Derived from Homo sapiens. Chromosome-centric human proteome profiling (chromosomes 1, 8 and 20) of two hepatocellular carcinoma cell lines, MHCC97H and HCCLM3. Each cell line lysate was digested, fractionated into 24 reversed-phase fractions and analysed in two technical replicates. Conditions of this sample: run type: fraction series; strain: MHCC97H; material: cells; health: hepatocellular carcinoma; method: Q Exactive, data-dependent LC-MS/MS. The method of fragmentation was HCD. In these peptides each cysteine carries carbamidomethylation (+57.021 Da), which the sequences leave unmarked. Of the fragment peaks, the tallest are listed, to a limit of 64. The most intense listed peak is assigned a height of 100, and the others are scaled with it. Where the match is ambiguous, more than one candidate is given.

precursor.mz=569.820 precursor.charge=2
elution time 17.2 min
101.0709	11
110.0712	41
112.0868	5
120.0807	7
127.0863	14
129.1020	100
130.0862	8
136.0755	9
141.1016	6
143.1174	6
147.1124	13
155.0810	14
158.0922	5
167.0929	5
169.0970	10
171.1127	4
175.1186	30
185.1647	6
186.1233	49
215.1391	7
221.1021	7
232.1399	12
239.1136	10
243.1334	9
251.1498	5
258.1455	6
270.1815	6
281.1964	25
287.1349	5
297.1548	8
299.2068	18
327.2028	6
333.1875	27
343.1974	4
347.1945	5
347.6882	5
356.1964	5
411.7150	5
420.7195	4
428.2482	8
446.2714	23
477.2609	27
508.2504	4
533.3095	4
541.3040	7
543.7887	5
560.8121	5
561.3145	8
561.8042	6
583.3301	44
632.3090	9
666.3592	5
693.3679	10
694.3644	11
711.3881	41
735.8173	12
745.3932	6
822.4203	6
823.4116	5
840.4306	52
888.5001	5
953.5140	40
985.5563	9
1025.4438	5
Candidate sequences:
1. GKLEQHLTGR (prob. 99%)
Matched intensity: 63% | Bond coverage: 9 of 9 | Protein match: Elongation factor-like GTPase 1 (EFL1, Q7Z2Z2) | Position in protein: 805-814 | Species: Homo sapiens | Precursor neutral mass: 1137.625 Da | Stretches of unproven order: none
Assigned peaks: 101.0709 (immonium Q) | 110.0712 (immonium H) | 112.0868 (immonium R-NH3) | 158.0922 (y_1-NH3) | 169.0970 (b_2-NH3) | 175.1186 (y_1) | 186.1233 (b_2) | 215.1391 (internal-LT) | 232.1399 (y_2) | 243.1334 (internal-LE) | 251.1498 (internal-HL) | 281.1964 (b_3-H2O) | 299.2068 (b_3) | 333.1875 (y_3) | 347.6882 (y_6-NH3(2+)) | 356.1964 (y_6(2+)) | 411.7150 (y_7-H2O(2+)) | 420.7195 (y_7(2+)) | 428.2482 (b_4) | 446.2714 (y_4) | 477.2609 (y_8(2+)) | 508.2504 (internal-LEQH) | 541.3040 (y_9(2+)) | 560.8121 (parent-H2O(2+)) | 583.3301 (y_5) | 693.3679 (b_6) | 694.3644 (y_6-NH3) | 711.3881 (y_6) | 822.4203 (y_7-H2O) | 823.4116 (y_7-NH3) | 840.4306 (y_7) | 953.5140 (y_8)